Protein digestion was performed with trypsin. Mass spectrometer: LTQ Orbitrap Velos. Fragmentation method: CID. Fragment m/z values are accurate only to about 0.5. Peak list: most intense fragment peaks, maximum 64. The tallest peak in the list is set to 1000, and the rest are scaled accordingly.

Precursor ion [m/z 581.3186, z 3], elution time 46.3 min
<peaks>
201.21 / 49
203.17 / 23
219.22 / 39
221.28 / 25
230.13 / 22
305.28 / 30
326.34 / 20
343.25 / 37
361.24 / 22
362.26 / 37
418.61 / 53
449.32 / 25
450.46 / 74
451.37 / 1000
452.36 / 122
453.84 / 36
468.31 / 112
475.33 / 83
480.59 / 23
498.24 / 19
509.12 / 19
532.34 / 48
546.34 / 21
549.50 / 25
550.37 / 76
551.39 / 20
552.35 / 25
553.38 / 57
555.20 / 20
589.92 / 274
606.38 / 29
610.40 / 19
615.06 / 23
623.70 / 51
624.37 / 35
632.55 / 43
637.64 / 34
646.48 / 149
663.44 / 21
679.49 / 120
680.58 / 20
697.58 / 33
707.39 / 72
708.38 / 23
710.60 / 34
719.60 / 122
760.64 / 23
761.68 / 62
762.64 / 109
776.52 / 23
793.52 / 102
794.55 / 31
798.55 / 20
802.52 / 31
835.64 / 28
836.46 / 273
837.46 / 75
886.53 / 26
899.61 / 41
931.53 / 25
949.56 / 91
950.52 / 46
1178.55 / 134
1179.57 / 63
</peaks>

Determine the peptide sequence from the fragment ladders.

The precursor m/z of 581.3186 at charge 3+ translates to a neutral mass of 1740.934 Da.

y series, read from the C-terminus, beginning at water plus a proton (19.018):
y1 451.37: +432.35 = K(+304.21)
y3 679.49: +228.12 = a gap consistent with D + L/I, or E + V, or M + P, or N + N
y4 793.52: +114.03 = N
From the end of the y ladder to the whole peptide (MH+): 948.42 = a stretch that the mass alone does not identify

The b ions, taken from the N-terminus, build up from a proton (1.007):
b1 362.26: +361.25 = G with the terminal +304.21
b2 449.32: +87.06 = S
b4 707.39: +258.07 = perhaps E + E
b5 836.46: +129.07 = E
b6 949.56: +113.10 = L/I
b8 1178.55: +228.99 = a gap consistent with D + N, or Q + T
Delta (MH+ - H2O - last b): 545.38 = a gap consistent with K(+304.21) + L/I

Between the cleavages of b 1178.55 and y 679.49, by the precursor mass: 115.09 = D
Between the cleavages of b 1178.55 and y 451.37, by the precursor mass: 113.03 = L/I

The steps fix (itraq8)-GS<258.07>ELNDLK(itraq8), where a mass stands for residues that they leave open. L stands for leucine or isoleucine, which have the same mass.

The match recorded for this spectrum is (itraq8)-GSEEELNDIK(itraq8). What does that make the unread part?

258.07 = EE (calculated 258.085)
The whole peptide comes to 1740.936 Da, against 1740.934 measured.

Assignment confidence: 99%
Fragment ions:
m/z 362.26: b1
m/z 449.32: b2
m/z 451.37: y1
m/z 452.36: y1 isotope
m/z 453.84: y5^2+
m/z 475.33: b6^2+
m/z 532.34: b7^2+
m/z 550.37: a3
m/z 589.92: b8^2+
m/z 646.48: b9^2+
m/z 679.49: y3
m/z 680.58: y3 isotope
m/z 707.39: b4
m/z 708.38: b4 isotope
m/z 776.52: y4-NH3
m/z 793.52: y4
m/z 794.55: y4 isotope
m/z 836.46: b5
m/z 837.46: b5 isotope
m/z 931.53: b6-H2O
m/z 949.56: b6
m/z 950.52: b6 isotope
m/z 1178.55: b8
m/z 1179.57: b8 isotope